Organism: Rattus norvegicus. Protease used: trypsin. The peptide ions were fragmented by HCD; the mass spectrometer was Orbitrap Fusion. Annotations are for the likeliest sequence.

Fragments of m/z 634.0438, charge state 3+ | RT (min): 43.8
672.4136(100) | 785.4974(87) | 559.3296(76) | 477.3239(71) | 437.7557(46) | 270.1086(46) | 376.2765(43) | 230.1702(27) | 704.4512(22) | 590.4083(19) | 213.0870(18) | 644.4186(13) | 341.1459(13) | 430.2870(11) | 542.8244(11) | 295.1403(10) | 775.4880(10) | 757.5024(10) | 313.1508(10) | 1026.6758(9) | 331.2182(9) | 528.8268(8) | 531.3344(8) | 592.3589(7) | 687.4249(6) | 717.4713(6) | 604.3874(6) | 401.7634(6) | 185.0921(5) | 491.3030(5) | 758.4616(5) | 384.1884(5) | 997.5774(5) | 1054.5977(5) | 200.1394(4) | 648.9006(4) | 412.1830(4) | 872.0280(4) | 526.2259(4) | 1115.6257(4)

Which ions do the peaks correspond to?
185.0921 (int PD-CO) | 213.0870 (int PD) | 230.1702 (intact tag) | 270.1086 (int PDG) | 331.2182 (b1) | 341.1459 (int PDGA) | 376.2765 (y1) | 412.1830 (int PDGAA) | 430.2870 (b2) | 477.3239 (y2) | 526.2259 (int PDGAAN) | 531.3344 (a3) | 559.3296 (b3) | 590.4083 (y3) | 644.4186 (a4) | 672.4136 (b4) | 687.4249 (y4-NH3) | 704.4512 (y4) | 757.5024 (a5) | 758.4616 (y5-NH3) | 775.4880 (y5) | 785.4974 (b5) | 997.5774 (b7) | 1054.5977 (b8) | 1115.6257 (y9)

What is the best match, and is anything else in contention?
1. [TMT6plex]-TVELLPDGAANLTK[TMT6plex] (firm, 99%)